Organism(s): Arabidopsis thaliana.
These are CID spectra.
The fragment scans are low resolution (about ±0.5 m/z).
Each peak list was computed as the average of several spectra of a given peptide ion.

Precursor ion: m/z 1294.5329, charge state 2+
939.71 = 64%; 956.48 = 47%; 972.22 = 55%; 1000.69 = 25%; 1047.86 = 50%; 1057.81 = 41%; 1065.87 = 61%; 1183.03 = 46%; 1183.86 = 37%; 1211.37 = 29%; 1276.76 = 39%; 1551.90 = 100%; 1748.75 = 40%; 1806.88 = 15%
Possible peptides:
  (ac)-KK(me2)VEEVK(me2)DES(ph)S(ph)DDAGMMGLFD | outside chance
  (ac)-K(me2)KVEEVK(me2)DES(ph)S(ph)DDAGMMGLFD | outside chance
  (ac)-K(me2)K(me2)VEEVKDES(ph)S(ph)DDAGMMGLFD | outside chance
  K(ac)K(me2)VEEVK(me2)DES(ph)S(ph)DDAGMMGLFD | outside chance
The peaks do not settle the modification site.
Peak labels, taking the likeliest candidate: 956.48 -> y9+, 939.71 -> b7+, 1806.88 -> y16-H3PO4+